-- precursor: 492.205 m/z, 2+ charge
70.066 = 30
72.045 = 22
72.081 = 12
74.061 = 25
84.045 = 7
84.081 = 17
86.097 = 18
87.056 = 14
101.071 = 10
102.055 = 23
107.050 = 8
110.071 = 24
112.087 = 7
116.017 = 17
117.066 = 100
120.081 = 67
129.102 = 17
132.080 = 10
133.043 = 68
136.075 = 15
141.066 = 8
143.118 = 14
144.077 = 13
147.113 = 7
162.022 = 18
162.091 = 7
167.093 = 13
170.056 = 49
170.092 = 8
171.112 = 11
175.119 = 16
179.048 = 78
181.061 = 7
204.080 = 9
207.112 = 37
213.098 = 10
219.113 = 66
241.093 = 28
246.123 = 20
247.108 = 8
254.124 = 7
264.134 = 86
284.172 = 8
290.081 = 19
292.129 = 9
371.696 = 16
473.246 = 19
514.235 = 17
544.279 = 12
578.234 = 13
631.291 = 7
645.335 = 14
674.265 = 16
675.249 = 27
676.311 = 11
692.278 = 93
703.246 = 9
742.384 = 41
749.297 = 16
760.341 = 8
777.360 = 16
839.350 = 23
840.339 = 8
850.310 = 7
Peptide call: [+57.0215]-SFNRNEC[+57.0215]
Assignment confidence: probable
Modifications: carbamidomethylation on the N-terminus and carbamidomethylation on C7; Elemental formula: C38H58N14O15S; Bond coverage: 5 of 6; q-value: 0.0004
Fragment annotation: imm(E-H2O) = 84.045, imm(N) = 87.056, imm(E) = 102.055, imm(R-NH3) = 112.087, a1 = 117.066, imm(F) = 120.081, imm(C(cam)) = 133.043, y1 = 179.048, a2 = 264.134, y2-H2O = 290.081, b2 = 292.129, int. NRNE = 514.235, y4 = 578.234, y5-H2O = 674.265, y5-NH3 = 675.249, b5 = 676.311, y5 = 692.278, y6 = 839.350

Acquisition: Proteins were digested with trypsin. Instrument used: Q Exactive. Fragmentation used: HCD.